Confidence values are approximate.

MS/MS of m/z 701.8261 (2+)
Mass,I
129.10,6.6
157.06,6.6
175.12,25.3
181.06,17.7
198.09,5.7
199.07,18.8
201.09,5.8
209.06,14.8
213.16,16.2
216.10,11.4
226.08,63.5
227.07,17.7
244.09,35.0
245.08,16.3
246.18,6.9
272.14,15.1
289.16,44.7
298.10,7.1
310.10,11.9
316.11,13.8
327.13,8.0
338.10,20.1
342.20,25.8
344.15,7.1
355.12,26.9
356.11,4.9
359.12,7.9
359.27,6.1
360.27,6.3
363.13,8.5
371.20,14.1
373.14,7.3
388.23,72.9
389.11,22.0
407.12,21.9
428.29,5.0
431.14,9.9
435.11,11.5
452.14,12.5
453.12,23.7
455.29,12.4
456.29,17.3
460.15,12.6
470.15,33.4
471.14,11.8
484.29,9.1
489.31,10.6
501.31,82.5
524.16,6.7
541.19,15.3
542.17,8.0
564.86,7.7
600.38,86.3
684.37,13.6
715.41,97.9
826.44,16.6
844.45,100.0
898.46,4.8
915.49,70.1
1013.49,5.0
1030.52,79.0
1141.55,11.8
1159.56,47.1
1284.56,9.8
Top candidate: ENEDAEDVIVNR, probability 99%
Chemical formula: C56H91N17O25
Matched intensity: 76%
Bonds covered: 10 of 11
Protein match: Intraflagellar transport protein 122 homolog (IFT122, Q9HBG6)
Organism: Homo sapiens
Observed mass: 1401.638 Da
Order not fixed by the main ion series: E1-N2
Peak identities: {"175.12": "y1", "289.16": "y2", "388.23": "y3", "501.31": "y4", "600.38": "y5", "715.41": "y6", "844.45": "y7", "915.49": "y8", "1030.52": "y9", "1159.56": "y10", "244.09": "b2", "373.14": "b3", "272.14": "y2-NH3", "371.20": "y3-NH3", "484.29": "y4-NH3", "826.44": "y7-H2O", "898.46": "y8-NH3", "1013.49": "y9-NH3", "1141.55": "y10-H2O", "226.08": "b2-H2O", "227.07": "b2-NH3", "355.12": "b3-H2O", "356.11": "b3-NH3", "470.15": "b4-H2O", "471.14": "b4-NH3", "541.19": "b5-H2O", "542.17": "b5-NH3", "216.10": "a2", "201.09": "internal AE", "213.16": "internal VI", "245.08": "internal ED", "298.10": "internal EDA-H2O", "316.11": "internal EDA", "344.15": "internal EDV", "359.12": "internal NED", "431.14": "internal DAED"}

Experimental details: Sample: Homo sapiens. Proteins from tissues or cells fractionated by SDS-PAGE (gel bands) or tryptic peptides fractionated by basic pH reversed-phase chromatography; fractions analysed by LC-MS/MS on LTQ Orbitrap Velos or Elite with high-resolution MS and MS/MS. Sample conditions: clinical group: histologically normal; time: adult; material: testis; extract: basic reversed-phase peptide fractionation; method: basic reversed-phase fractionation, LTQ Orbitrap Elite; fraction: 10. The protein sample was treated with trypsin for digestion. Fragmented by HCD.